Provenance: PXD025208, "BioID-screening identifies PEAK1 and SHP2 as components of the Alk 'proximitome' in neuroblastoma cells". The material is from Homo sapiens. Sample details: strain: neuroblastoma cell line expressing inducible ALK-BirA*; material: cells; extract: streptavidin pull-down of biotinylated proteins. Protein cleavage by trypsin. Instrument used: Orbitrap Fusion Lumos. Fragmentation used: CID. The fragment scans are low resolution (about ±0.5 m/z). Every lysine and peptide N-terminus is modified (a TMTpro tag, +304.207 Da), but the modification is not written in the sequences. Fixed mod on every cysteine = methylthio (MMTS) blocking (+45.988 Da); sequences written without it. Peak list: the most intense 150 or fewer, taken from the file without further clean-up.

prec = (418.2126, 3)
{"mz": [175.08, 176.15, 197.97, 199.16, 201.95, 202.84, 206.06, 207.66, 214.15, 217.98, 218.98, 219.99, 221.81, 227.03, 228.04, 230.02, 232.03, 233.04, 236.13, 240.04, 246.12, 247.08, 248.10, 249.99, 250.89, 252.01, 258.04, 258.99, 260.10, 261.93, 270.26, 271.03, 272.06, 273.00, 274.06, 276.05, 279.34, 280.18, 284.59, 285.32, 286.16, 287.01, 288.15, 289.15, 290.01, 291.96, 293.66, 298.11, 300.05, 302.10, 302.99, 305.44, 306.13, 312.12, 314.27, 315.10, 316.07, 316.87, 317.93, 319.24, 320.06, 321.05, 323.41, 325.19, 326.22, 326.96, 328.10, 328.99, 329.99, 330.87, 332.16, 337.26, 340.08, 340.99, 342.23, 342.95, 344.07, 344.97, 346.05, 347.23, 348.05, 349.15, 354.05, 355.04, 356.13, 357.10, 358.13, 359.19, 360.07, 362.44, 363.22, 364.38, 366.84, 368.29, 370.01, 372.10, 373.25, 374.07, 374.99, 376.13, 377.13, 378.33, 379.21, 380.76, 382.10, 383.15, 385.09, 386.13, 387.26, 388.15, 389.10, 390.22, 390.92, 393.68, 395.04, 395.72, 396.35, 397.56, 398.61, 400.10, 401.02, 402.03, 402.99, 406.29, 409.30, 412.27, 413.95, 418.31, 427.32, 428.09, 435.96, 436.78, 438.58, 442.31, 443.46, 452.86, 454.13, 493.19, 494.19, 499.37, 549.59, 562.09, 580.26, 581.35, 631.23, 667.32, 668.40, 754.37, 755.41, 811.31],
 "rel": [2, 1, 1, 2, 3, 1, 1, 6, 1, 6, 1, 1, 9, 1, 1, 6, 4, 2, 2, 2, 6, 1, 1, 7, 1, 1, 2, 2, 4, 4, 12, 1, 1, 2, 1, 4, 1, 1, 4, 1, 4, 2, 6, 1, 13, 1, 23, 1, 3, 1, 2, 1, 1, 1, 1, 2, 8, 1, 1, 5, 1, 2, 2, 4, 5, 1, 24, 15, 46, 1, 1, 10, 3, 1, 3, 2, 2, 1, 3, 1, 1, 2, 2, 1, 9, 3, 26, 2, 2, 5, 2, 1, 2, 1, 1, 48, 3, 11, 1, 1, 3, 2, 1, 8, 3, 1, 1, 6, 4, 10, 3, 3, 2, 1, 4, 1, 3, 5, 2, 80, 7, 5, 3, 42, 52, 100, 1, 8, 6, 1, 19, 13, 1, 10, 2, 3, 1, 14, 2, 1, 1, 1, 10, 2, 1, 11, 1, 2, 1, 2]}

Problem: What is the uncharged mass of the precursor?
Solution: 1251.616 Da, found by subtracting 1.00728 from the m/z and multiplying the difference by 3.

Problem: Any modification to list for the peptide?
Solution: No modification to report.

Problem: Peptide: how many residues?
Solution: The peptide is 10 residues long.

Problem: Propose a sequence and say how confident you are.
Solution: {"HGSSSGSSSR": "99%"}

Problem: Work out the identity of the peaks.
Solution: b(1)^2+ 221.81, b(3)^2+ 293.66, b(4)^2+ 337.26, b(5)^2+ 380.76, b(6)-H2O^2+ 400.10, y(9)^2+ 406.29, b(6)^2+ 409.30, p-H2O^3+ 412.27, b(1) 442.31, b(1) 13C 443.46, y(5) 493.19, y(5) 13C 494.19, y(6) 580.26, y(6) 13C 581.35, y(7) 667.32, y(7) 13C 668.40, y(8) 754.37, y(8) 13C 755.41

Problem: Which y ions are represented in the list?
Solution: y5, y6, y7, y8 and y9.

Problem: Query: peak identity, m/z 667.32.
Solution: m/z 667.32, ion y(7), the last 7 residues (SSGSSSR), charge 1+.

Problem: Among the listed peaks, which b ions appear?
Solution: b1, b3, b4, b5 and b6.